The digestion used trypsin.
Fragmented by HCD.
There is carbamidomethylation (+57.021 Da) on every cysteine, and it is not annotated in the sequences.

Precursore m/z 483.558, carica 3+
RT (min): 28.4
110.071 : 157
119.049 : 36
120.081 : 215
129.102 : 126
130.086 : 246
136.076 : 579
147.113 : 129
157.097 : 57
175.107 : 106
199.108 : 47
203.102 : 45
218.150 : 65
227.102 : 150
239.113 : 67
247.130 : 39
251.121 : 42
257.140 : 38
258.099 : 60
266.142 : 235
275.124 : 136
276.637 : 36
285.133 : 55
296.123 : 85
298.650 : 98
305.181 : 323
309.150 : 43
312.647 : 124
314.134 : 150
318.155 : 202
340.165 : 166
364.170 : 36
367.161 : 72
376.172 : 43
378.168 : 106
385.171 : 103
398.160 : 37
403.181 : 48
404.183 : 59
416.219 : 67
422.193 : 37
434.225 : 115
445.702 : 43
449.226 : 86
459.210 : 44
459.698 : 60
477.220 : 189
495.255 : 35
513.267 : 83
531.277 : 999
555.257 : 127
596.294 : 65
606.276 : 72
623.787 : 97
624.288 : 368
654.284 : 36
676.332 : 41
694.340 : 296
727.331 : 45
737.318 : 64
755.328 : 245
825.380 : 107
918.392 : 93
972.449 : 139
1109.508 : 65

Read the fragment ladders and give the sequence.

The neutral mass calculated from the precursor m/z 483.558 and charge 3+ is 1447.652 Da.

y series, reading in from the C-terminus, initial value water plus a proton (19.018):
y1 147.113: +128.095 = K
y2 218.150: +71.037 = A
y3 305.181: +87.031 = S
y4 434.225: +129.044 = E
y5 531.277: +97.052 = P
y6 694.340: +163.063 = Y
y7 825.380: +131.040 = M
y8 972.449: +147.069 = F
y9 1109.508: +137.059 = H
Spacing between the final y ion and MH+: 339.15 = an open gap

b ions, from the N-terminus, starting at a proton (1.007):
b2 203.102: +202.095 = perhaps A + M, or T + T (order unknown)
b4 477.220: +274.118 = a mass that would fit H + H
b5 624.288: +147.068 = F
b6 755.328: +131.040 = M
b7 918.392: +163.064 = Y

b 203.102 plus y 1109.508 differs from the neutral mass plus two protons by 137.06 = H

Result: <202.095>HHFMYPESAK, incomplete where a mass is shown.

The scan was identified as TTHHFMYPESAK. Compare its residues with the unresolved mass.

TT weighs 202.095, for the gap of 202.095.
Its calculated mass is 1447.655 Da, and the precursor gives 1447.652.

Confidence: firm, 99%
Peak labels:
110.071,Imm-H
120.081,Imm-F
129.102,y(1)-H2O
130.086,y(1)-NH3
136.076,Imm-Y
147.113,y(1)
175.107,a(2)
199.108,int(PE-CO)
203.102,b(2)
218.150,y(2)
227.102,int(PE)
239.113,b(4)^2
247.130,int(HH-CO)
257.140,y(5)-H2O^2
266.142,y(5)^2
275.124,int(HH)
285.133,int(HF)
296.123,int(PES-H2O)
305.181,y(3)
312.647,b(5)^2
314.134,int(PES)
376.172,int(THH)
378.168,b(6)^2
385.171,int(PESA)
422.193,int(HHF)
434.225,y(4)
449.226,a(4)
459.210,b(4)-H2O
459.698,b(7)^2
477.220,b(4)
513.267,y(5)-H2O
531.277,y(5)
555.257,y(9)^2
596.294,a(5)
606.276,b(5)-H2O
623.787,y(10)^2
624.288,b(5)
676.332,y(6)-H2O
694.340,y(6)
727.331,a(6)
737.318,b(6)-H2O
755.328,b(6)
825.380,y(7)
918.392,b(7)
972.449,y(8)
1109.508,y(9)